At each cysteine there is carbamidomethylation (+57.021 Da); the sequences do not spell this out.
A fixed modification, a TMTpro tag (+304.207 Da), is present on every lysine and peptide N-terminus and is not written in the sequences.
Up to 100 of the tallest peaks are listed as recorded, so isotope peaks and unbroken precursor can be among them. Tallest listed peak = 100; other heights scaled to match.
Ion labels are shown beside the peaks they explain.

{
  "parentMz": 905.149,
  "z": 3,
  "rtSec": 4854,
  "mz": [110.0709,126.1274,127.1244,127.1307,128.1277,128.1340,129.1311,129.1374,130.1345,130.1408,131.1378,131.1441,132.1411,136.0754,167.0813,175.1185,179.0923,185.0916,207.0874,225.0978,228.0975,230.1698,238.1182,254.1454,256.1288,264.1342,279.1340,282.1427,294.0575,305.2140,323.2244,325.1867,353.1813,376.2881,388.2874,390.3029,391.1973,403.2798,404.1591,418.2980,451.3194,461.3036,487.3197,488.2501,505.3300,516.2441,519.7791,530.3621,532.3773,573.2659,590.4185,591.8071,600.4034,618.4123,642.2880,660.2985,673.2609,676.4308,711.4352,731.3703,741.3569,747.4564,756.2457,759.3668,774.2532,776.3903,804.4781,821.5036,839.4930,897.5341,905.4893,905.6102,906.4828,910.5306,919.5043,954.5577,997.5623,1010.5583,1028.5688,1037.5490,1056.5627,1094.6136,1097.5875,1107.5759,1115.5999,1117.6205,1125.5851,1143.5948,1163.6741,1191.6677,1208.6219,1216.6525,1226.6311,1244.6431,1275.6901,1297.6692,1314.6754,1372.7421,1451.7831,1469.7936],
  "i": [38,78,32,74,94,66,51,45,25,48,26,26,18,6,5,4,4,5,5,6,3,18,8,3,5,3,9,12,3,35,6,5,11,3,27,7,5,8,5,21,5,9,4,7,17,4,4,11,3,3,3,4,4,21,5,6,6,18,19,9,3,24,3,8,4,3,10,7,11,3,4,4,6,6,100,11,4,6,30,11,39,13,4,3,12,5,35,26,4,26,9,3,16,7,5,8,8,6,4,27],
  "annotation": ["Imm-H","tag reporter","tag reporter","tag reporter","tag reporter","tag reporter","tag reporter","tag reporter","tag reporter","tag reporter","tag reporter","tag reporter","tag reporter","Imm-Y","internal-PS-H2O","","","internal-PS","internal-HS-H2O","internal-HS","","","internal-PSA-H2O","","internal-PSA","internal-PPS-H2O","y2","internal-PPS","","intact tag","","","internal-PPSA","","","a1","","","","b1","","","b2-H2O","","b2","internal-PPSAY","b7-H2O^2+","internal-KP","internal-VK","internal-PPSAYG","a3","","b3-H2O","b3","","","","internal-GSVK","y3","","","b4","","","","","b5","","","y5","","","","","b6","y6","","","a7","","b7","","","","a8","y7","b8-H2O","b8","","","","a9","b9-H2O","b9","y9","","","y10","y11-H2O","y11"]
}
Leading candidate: LSLEGDHSTPPSAYGSVKPY (prob. 99%)
Modifications: only the fixed ones
Molecular formula: C110[13C]14H191N25[15N]4O38
Theoretical neutral mass: 2712.4256 Da
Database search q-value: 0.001
Protein match: Annexin A2 (Anxa2, P07356)
Position in protein: 11-30
Taxon: Mus musculus
Measured neutral mass: 2712.425 Da
Specificity: one end was not made by the enzyme
Order taken from the database: S12-A13, S16-V17, P19-Y20

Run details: Origin (species): Mus musculus. Recorded for this sample: material: chondrocytes; extract: total protein (unenriched); fraction: 07. Proteins were proteolysed with trypsin. Measurements were performed with Orbitrap Fusion Lumos as the instrument.